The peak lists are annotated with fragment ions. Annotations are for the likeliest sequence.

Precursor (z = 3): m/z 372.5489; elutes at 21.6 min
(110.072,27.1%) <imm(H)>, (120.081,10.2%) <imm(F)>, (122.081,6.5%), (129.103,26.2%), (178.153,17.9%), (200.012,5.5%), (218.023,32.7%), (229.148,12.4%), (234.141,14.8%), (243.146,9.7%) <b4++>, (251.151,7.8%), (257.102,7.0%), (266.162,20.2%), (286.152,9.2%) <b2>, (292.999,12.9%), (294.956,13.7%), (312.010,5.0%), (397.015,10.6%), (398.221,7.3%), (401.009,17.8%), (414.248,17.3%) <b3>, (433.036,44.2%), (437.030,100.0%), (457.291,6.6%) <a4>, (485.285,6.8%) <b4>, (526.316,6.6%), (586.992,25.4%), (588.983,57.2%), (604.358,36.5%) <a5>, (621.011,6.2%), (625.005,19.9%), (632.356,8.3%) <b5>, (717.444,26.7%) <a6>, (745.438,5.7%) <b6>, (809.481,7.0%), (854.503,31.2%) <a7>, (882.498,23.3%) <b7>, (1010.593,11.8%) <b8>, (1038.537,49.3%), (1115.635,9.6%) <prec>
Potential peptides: {"REKAFIHKS": "99%"}
Modified residues: none
Calculated monoisotopic mass: 1114.6247 Da
Precursor error: +0.1 ppm
Explained intensity: 31%
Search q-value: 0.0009
Species: Homo sapiens
Order taken from the database: R1-E2

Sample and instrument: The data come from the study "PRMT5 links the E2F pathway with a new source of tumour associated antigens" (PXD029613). The sample material stems from Homo sapiens. The sample: strain: HCT116; material: colon cancer cells. These are peptides measured without any protease digest. Spectrometer: Orbitrap Fusion Lumos.